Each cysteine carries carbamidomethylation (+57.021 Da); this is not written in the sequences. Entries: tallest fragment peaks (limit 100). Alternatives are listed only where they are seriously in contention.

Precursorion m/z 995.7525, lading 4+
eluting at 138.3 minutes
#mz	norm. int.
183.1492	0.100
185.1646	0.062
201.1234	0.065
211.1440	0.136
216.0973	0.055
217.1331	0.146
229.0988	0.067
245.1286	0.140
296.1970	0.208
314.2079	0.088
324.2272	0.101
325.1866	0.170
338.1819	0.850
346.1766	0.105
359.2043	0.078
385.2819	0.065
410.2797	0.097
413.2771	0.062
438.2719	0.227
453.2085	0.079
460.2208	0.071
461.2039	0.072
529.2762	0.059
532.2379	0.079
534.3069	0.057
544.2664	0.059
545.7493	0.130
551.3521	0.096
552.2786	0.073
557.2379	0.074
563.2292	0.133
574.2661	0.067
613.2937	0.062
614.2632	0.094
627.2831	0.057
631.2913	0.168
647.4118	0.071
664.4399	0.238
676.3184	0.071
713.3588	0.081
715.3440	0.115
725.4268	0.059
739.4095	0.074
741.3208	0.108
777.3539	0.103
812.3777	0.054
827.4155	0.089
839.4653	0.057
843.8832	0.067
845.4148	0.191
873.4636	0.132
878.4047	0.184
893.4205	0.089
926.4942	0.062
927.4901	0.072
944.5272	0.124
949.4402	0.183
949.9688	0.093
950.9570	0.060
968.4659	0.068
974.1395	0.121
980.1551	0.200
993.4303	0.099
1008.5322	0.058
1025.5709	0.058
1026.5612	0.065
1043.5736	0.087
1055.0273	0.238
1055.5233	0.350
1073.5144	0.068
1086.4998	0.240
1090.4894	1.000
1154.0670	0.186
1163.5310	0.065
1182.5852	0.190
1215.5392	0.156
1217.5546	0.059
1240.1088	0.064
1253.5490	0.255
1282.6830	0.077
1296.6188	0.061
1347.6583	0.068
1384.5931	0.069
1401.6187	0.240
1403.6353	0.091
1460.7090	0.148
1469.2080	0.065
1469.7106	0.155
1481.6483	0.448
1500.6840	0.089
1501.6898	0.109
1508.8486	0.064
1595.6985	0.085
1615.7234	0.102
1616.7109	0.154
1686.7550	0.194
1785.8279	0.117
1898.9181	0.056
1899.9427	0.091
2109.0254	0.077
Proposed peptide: LSLVSTSNAAVPFTNNGPTPLLVADVWEHAYYVDYR, probability 99%
PTMs: none
Formula: C183H271N45O55
Precursor error: +0.4 ppm
Matched intensity: 46%
Bonds covered: 23 of 35
Organism: Bdellovibrio bacteriovorus
Explained peaks: [(201.1234, "b2"), (296.1970, "b3-H2O"), (314.2079, "b3"), (324.2272, "int. PLL"), (338.1819, "y2"), (346.1766, "int. PFT"), (385.2819, "a4"), (413.2771, "b4"), (453.2085, "y3"), (460.2208, "int. PFTN"), (552.2786, "y4"), (574.2661, "int. PFTNN"), (715.3440, "y5"), (843.8832, "y13(2+)"), (873.4636, "b9"), (878.4047, "y6"), (893.4205, "y14(2+)"), (926.4942, "b10-H2O"), (927.4901, "b10-NH3"), (949.4402, "y7"), (949.9688, "y15(2+)"), (1025.5709, "b11-H2O"), (1026.5612, "b11-NH3"), (1043.5736, "b11"), (1055.0273, "y17(2+)"), (1055.5233, "y17(2+)+i"), (1086.4998, "y8"), (1154.0670, "y19(2+)"), (1182.5852, "y20(2+)"), (1215.5392, "y9"), (1296.6188, "y22(2+)"), (1384.5931, "y10-NH3"), (1401.6187, "y10"), (1460.7090, "y25-NH3(2+)"), (1469.2080, "y25(2+)"), (1469.7106, "y25(2+)+i"), (1500.6840, "y11"), (1501.6898, "y11+i"), (1615.7234, "y12"), (1686.7550, "y13"), (1785.8279, "y14"), (1898.9181, "y15"), (2109.0254, "y17")]

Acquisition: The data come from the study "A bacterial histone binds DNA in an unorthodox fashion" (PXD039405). Sample conditions: organism: Bdellovibrio bacteriovorus; material: cells; extract: whole cell extract; method: Q Exactive, HCD, 120 min gradient. The protease used was trypsin. The fragments were produced by HCD.